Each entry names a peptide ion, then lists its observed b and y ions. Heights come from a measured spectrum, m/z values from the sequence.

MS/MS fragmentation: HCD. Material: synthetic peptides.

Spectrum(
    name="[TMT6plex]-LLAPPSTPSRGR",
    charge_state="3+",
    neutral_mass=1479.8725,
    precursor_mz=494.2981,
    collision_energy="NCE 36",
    msms=[(175.119, 4, "y1"), (232.140, 3, "y2"), (286.667, 12, "y5^2+"), (337.191, 4, "y6^2+"), (343.254, 17, "b1"), (429.233, 9, "y8^2+"), (456.338, 33, "b2"), (475.274, 2, "y4"), (477.759, 36, "y9^2+"), (513.278, 11, "y10^2+"), (527.375, 100, "b3"), (569.820, 9, "y11^2+"), (572.326, 15, "y5"), (624.428, 2, "b4"), (653.888, 3, "b11^2+"), (673.374, 3, "y6"), (760.406, 6, "y7"), (808.513, 3, "b6"), (857.459, 11, "y8"), (909.561, 1, "b7"), (954.512, 8, "y9"), (1025.549, 2, "y10")]
)

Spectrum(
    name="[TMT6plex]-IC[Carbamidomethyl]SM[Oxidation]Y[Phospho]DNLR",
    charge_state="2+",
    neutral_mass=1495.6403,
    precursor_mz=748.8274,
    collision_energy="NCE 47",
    msms=[(175.119, 100, "y1"), (288.203, 25, "y2"), (343.254, 74, "b1"), (402.246, 89, "y3"), (503.285, 37, "b2"), (517.273, 11, "y4"), (590.317, 31, "b3"), (737.352, 7, "b4"), (760.303, 5, "y5")]
)

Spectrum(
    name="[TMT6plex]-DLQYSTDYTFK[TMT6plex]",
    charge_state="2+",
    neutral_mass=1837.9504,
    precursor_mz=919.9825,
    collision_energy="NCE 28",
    msms=[(345.197, 64, "b1"), (376.276, 53, "y1"), (458.281, 44, "b2"), (523.344, 36, "y2"), (586.340, 72, "b3"), (624.392, 33, "y3"), (749.403, 44, "b4"), (787.455, 100, "y4"), (836.435, 25, "b5"), (902.482, 25, "y5"), (937.483, 11, "b6"), (1003.530, 19, "y6"), (1052.510, 89, "b7"), (1090.562, 39, "y7"), (1215.573, 17, "b8"), (1253.625, 39, "y8"), (1316.621, 17, "b9"), (1381.684, 19, "y9"), (1463.689, 8, "b10"), (1494.768, 17, "y10")]
)

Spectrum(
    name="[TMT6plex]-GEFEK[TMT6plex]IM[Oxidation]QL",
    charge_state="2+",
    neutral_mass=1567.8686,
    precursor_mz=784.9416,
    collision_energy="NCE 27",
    msms=[(260.160, 7, "y2"), (287.192, 8, "b1"), (407.196, 19, "y3"), (416.234, 35, "b2"), (520.280, 5, "y4"), (525.305, 23, "b5^2+"), (563.303, 9, "b3"), (581.847, 58, "b6^2+"), (655.365, 76, "b7^2+"), (692.345, 24, "b4"), (719.394, 100, "b8^2+"), (877.538, 17, "y5"), (1006.580, 5, "y6"), (1049.603, 8, "b5"), (1153.649, 11, "y7"), (1162.687, 10, "b6")]
)